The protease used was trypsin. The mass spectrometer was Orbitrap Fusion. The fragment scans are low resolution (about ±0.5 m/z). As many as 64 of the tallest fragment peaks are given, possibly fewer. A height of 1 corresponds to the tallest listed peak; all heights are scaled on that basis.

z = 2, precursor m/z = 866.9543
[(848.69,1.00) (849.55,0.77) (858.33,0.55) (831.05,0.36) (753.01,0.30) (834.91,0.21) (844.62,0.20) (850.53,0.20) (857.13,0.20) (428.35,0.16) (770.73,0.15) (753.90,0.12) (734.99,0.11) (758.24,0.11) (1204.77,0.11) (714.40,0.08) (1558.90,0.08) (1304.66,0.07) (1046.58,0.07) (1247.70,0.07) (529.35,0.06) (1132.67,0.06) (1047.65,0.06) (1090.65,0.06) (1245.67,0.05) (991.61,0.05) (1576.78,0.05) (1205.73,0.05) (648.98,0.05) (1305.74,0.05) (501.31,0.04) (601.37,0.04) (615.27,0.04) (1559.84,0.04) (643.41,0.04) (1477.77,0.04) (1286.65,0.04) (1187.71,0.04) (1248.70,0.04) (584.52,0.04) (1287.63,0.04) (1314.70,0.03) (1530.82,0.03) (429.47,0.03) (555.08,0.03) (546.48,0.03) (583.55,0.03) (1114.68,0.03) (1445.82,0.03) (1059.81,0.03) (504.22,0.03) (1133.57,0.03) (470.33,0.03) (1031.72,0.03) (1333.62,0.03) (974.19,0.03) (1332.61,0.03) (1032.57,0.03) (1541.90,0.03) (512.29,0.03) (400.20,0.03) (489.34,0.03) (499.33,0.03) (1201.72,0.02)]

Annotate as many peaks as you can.
ion	m/z
y5	601.37
y8	991.61
y9	1090.65
y10	1204.77
y13	1477.77
b4	400.20
b5	529.35
b6	643.41
b10	1132.67
b11	1245.67
b12	1332.61
b13	1445.82
y4-H2O	470.33
y5-H2O	583.55
y5-NH3	584.52
y7-H2O	844.62
y10-NH3	1187.71
b5-NH3	512.29
b10-H2O	1114.68
b12-H2O	1314.70
b14-NH3	1541.90
a5	501.31
a12	1304.66
a14	1530.82
p-H2O(2+)	858.33
b10 iso1	1133.57
y10 iso1	1205.73

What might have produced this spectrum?
RVGSENVEC(cam)TISILR [almost certain, 99%]

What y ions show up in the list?
y5, y8, y9, y10 and y13.